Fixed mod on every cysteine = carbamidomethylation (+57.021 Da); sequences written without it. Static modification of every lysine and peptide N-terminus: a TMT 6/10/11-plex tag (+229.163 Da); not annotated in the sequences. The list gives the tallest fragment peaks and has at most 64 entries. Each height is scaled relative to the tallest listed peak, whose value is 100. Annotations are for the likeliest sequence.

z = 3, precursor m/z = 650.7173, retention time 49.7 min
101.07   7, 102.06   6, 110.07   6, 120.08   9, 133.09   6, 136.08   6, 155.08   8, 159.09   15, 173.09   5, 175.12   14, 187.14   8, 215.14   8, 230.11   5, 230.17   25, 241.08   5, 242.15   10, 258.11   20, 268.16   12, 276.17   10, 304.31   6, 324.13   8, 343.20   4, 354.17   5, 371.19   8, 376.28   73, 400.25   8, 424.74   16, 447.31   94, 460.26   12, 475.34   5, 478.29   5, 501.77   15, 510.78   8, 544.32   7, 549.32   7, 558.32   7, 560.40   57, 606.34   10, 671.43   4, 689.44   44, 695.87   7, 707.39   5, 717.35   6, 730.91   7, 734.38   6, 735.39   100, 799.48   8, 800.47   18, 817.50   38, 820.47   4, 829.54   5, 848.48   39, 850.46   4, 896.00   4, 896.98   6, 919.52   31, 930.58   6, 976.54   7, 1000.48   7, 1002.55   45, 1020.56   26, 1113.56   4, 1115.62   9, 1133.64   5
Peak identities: 376.28 y1; 447.31 y2; 560.40 y3; 689.44 y4; 817.50 y5; 930.58 y6; 478.29 b2; 549.32 b3; 606.34 b4; 735.39 b5; 848.48 b6; 919.52 b7; 1020.56 b8; 1133.64 b9; 671.43 y4-H2O; 799.48 y5-H2O; 800.47 y5-NH3; 400.25 y5-H2O²⁺; 1002.55 b8-H2O; 1115.62 b9-H2O; 707.39 a5; 155.08 internal TA-H2O; 173.09 internal TA; 187.14 internal TI-CO; 215.14 internal TI; 230.11 internal TAG; 242.15 internal IQ; 258.11 internal QE; 343.20 internal TIQ; 371.19 internal IQE; 101.07 Imm-Q; 102.06 Imm-E; 120.08 Imm-F; 230.17 cleaved tag
Sequence: FTAGEIATIQELAK, probability 99%
Molecular formula: C83[13C]8H150N18[15N]2O26
Protein's organism: Rattus norvegicus
Precursor neutral mass: 1949.130 Da
Residues the ladder does not order: F1-T2

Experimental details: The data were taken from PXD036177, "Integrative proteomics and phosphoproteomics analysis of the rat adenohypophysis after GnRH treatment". The sample was obtained from Rattus norvegicus. The sample: material: adenohypophysis; multiplexed conditions: negative control and GnRH (gonadorelin) treated. The proteins had been digested by trypsin. Spectra from Q Exactive HF, fragmentation method HCD.